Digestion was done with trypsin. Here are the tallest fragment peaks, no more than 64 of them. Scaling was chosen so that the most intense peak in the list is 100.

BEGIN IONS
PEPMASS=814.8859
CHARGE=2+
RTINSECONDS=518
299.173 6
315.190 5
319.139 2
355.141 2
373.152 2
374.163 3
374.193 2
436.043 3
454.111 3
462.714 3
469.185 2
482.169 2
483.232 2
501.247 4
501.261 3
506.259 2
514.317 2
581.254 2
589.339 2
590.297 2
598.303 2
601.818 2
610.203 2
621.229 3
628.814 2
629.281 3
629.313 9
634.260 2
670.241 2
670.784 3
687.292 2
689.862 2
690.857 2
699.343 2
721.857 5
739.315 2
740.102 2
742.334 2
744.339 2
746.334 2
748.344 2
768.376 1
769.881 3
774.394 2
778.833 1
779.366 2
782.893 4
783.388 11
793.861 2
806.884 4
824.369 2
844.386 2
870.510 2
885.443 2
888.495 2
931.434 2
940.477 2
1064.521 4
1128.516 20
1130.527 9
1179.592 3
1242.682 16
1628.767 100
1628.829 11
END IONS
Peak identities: 1128.52 (y10+), 628.81 (y11++), 721.86 (y12++), 779.37 (y13++), 373.15 (b3+), 501.25 (b4+), 598.30 (b5+), 699.34 (b6+), 885.44 (b8+), 506.26 (y4-CH4SO+), 1064.52 (y10-CH4SO+), 355.14 (b3-H2O+), 483.23 (b4-H2O+), 768.38 (b7-H2O+), 1628.77 (parent+)
Call: ADWKPTSVSSFM(+15.99)EK [0.90]
Modified residues: oxidation on M12 | Elemental formula: C72H109N17O24S | Calculated mass: 1627.7552 Da | Error: +1.3 ppm | Bonds covered: 7 of 13 | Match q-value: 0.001 | Order not fixed by the main ion series: S7-V8, S9-K14